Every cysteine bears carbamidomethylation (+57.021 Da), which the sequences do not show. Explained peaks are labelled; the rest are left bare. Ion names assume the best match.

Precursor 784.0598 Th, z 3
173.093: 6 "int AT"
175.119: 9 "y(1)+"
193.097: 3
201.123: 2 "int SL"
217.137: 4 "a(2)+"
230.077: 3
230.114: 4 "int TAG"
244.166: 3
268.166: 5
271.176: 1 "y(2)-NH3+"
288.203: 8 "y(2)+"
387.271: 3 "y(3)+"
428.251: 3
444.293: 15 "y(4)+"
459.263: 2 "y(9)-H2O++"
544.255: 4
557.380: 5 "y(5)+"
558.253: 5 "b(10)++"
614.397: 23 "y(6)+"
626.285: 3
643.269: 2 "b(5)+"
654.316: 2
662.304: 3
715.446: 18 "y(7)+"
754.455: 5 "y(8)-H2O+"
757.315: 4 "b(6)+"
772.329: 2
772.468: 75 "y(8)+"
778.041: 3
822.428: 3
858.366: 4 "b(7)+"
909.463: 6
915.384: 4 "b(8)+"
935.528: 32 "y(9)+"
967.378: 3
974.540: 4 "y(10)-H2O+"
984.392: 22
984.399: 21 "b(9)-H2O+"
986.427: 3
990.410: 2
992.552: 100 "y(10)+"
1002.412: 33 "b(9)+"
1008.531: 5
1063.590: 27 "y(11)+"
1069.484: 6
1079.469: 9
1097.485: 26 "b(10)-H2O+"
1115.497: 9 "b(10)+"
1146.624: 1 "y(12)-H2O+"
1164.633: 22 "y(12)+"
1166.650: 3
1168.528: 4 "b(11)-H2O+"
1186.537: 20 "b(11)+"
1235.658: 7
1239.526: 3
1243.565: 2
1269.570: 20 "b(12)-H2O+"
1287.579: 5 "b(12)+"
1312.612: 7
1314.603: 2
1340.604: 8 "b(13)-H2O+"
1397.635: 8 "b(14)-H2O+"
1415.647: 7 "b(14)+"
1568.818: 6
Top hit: MLTHCNTGSLATAGYGTGLGVIR
Est. probability: 99%
Chemical formula: C99H164N30O32S2
Precursor error: +0.3 ppm
Explained intensity: 82%
Bond coverage: 18 of 22
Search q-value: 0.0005
Measured neutral mass: 2349.158 Da
Residues whose order the peaks leave open: M1-C5

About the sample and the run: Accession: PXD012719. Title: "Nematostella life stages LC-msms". Biological source: Nematostella vectensis. For digestion, trypsin was used. The peptides were measured on Q Exactive. Where isotope peaks gave a fragment's charge, it was converted to its singly charged m/z.